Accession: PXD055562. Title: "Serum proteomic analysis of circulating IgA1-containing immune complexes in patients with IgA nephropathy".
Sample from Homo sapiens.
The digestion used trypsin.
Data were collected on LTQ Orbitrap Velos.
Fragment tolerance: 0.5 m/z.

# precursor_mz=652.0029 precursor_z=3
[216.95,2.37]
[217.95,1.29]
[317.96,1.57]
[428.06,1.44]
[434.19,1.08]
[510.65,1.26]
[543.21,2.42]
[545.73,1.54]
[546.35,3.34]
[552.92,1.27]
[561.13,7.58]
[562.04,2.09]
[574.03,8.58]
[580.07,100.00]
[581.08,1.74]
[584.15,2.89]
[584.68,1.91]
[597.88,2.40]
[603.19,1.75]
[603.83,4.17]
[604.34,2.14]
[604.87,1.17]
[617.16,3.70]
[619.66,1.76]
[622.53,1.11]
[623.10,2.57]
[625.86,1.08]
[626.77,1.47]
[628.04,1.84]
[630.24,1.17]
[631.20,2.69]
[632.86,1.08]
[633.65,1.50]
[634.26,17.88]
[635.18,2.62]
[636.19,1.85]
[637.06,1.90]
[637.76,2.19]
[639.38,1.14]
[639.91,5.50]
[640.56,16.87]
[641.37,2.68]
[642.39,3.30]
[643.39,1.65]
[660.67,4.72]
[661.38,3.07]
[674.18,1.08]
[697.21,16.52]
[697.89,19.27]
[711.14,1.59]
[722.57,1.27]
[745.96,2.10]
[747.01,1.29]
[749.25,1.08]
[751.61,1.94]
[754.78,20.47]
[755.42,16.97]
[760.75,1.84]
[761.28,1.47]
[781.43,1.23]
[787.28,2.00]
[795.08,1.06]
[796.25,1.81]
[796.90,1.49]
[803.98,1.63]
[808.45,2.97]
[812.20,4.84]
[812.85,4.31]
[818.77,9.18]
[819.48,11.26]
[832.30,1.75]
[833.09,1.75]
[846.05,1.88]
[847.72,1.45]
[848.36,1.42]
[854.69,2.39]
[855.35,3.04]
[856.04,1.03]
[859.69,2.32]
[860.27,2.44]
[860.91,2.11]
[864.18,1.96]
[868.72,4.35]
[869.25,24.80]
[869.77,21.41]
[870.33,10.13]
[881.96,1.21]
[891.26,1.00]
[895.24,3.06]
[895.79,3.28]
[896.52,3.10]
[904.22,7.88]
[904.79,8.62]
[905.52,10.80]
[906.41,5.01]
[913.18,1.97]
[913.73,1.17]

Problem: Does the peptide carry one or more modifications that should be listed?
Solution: No modification to report.

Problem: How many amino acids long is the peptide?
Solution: The peptide is 17 residues long.

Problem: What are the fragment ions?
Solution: 634.26 = y6; 697.21 = y12^2; 754.78 = y13^2; 818.77 = y14^2; 869.77 = y15^2; 216.95 = b2; 561.13 = b5; 787.28 = b7; 904.79 = b16^2; 543.21 = b5-18; 580.07 = y15^3 or b15^3; 562.04 = b5 iso1; 635.18 = y6 iso1

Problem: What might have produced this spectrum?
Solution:
1. SETKDLLFRDDTVCLAK (prob. 99%)

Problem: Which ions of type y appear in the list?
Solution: y6, y12, y13, y14 and y15.

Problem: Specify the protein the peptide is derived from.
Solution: Serotransferrin (TF, P02787), residues 643 to 659.